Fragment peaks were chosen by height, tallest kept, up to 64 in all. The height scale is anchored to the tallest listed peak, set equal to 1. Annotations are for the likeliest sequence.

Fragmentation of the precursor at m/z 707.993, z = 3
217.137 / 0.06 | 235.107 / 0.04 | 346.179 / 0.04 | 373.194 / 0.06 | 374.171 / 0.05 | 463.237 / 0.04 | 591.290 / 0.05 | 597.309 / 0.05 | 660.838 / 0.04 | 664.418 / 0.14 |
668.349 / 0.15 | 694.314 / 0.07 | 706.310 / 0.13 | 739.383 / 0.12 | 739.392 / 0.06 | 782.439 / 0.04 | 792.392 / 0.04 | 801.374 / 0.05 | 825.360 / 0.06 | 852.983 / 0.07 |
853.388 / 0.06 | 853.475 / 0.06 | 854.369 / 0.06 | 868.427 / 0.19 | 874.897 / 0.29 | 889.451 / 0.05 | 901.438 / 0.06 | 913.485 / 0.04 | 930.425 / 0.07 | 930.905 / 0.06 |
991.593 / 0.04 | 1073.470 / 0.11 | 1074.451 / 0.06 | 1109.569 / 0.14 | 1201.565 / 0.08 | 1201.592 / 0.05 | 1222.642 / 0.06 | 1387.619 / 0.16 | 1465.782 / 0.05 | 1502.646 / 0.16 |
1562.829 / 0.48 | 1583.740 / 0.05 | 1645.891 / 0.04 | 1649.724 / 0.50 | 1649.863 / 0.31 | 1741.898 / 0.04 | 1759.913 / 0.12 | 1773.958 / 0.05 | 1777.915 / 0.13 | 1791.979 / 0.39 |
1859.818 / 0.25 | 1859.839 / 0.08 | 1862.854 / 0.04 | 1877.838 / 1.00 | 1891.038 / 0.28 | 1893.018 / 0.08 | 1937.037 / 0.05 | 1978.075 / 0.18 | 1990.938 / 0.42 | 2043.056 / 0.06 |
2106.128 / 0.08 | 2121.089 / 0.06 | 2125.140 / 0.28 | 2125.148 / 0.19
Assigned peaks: y(4) (463.24), y(5) (591.29), y(6) (706.31), y(7) (853.39), y(9) (1073.47), y(10) (1201.57), y(12) (1387.62), y(12)^2 (694.31), y(13) (1502.65), y(14) (1649.72), y(14)^2 (825.36), y(15)^2 (874.90), y(16) (1877.84), y(17) (1990.94), b(3) (374.17), y(16)-H2O (1859.82), y(16)-H2O^2 (930.43), y(16)-NH3^2 (930.91), a(2) (217.14), a(3) (346.18)
Leading candidate: MIQ[+0.9840]VFDGEKGYFDQMGQK
How sure: 0.50
Alternative assignments: MIQVFDGEKGYFDQMGQK isolated at M+1 (confidence 0.45)

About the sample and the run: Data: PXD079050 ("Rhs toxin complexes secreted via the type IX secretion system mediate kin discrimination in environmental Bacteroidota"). The sample analysed here came from Chryseobacterium nematophagum. Conditions of this sample: material: culture supernatant (secreted proteins); genotype: wild type; time: overnight culture; extract: TCA precipitation. Enzyme used for proteolysis: trypsin. Data acquired on timsTOF HT.